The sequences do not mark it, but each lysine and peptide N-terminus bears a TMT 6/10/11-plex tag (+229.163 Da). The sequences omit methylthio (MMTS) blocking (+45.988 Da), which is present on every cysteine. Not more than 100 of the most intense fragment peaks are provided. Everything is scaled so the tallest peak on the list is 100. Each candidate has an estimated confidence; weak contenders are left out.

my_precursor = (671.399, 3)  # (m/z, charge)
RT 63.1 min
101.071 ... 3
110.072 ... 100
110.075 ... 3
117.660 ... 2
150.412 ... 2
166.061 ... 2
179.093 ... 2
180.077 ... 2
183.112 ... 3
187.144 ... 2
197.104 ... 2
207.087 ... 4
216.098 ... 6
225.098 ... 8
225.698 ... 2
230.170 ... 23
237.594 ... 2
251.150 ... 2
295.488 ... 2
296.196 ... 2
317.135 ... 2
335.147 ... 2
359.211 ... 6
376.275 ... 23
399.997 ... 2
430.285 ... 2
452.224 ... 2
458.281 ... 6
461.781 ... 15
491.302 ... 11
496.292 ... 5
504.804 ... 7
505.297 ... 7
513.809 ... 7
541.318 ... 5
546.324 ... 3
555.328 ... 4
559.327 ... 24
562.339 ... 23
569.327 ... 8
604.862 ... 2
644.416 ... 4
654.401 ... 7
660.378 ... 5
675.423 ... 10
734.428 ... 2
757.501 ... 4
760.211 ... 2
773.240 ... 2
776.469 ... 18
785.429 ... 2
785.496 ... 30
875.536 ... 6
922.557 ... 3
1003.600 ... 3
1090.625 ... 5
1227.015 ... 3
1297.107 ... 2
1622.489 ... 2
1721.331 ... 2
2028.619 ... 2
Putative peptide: EVTLIHSQVTLADK
Posterior probability: 99%
Modifications: only the fixed ones
Elemental formula: C84[13C]8H156N20[15N]2O27
Cleavages seen: 12 of 13
Protein: Ferroptosis suppressor protein 1 (AIFM2, G1SM02)
Protein positions: 169-182
Stretches of unproven order: none
Assignments: 101.07 Q immonium; 110.07 H immonium; 197.10 int(HS-CO); 207.09 int(HS-H2O); 216.10 int(SQ); 225.10 int(HS); 230.17 whole tag; 251.15 int(IH); 359.21 b1; 376.28 y1; 430.29 a2; 452.22 int(HSQV); 458.28 b2; 461.78 b6²⁺; 491.30 y2; 496.29 b7-H2O²⁺; 505.30 b7²⁺; 541.32 b3-H2O; 559.33 b3; 562.34 y3; 569.33 b8²⁺; 654.40 b4-H2O; 660.38 b10-H2O²⁺; 675.42 y4; 757.50 a5; 776.47 y5; 785.50 b5; 875.54 y6; 922.56 b6; 1003.60 y7; 1090.63 y8

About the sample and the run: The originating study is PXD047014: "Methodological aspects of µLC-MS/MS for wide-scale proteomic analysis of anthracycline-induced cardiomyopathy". The sample is from Oryctolagus cuniculus. The study tests whether microflow LC-MS/MS can replace nanoflow LC-MS/MS for deep TMT-based proteomics, applied to rabbit left ventricular myocardium from severe daunorubicin-induced cardiomyopathy. Three daunorubicin-treated and three saline control rabbits were TMT-labelled, pooled, and analysed after 1D or 2D (high-pH fractionation) separation. Recorded for this sample: strain: New Zealand White; material: left ventricular myocardium; tmt channels: daunorubicin-treated and saline control, 3 animals each. The sample was digested using trypsin. The instrument was Q Exactive, and the fragmentation method was HCD.